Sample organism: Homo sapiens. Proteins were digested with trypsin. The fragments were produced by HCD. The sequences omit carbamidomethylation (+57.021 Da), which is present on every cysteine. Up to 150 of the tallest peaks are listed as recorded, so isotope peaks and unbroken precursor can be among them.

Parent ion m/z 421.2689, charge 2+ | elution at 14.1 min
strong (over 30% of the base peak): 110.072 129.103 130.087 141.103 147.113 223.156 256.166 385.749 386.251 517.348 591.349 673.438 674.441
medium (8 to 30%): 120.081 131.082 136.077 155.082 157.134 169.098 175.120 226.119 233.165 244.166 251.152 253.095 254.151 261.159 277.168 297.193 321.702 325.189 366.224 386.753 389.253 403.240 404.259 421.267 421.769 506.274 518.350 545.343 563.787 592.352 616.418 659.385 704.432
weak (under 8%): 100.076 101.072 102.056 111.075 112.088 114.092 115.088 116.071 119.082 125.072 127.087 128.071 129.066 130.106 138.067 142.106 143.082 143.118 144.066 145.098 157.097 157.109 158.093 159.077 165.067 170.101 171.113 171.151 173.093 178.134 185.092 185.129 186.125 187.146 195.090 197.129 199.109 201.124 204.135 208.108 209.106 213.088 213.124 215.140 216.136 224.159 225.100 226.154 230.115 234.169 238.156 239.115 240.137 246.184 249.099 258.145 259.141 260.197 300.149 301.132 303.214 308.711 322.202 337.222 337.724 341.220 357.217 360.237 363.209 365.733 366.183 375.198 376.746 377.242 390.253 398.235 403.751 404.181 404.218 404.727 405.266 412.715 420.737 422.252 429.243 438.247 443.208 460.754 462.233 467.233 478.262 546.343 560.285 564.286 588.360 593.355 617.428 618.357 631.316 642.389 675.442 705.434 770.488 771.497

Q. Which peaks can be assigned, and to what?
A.
147.113	y1+ +K
303.214	y2+ +R
404.259	y3+ +T
517.348	y4+ +I
616.418	y5+ +V
308.711	y5++
673.438	y6+ +G
337.222	y6++
770.488	y7+ +P
385.749	y7++
169.098	b2+ +AP
226.119	b3+ +G
325.189	b4+ +V
129.103	y1-H2O+
130.087	y1-NH3+
386.251	y3-H2O+
376.746	y7-H2O++
208.108	b3-H2O+
141.103	a2+
297.193	a4+
421.267	prec++
254.151	internal PGV
112.088	R-NH3 immonium
130.106	y1-H2O+ M+1
142.106	a2+ M+1
170.101	b2+ M+1
337.724	y6++ M+1
405.266	y3+ M+1
421.769	prec++ M+1
518.350	y4+ M+1
674.441	y6+ M+1
675.442	y6+ M+2
771.497	y7+ M+1

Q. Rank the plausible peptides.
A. APGVITRK 0.99

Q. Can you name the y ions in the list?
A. y1, y2, y3, y4, y5, y6 and y7.

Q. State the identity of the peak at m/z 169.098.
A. m/z 169.098: b2+, the first 2 residues (AP), charge 1+.

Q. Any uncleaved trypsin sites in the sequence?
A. Missed cleavages: 1; C-terminal to R7.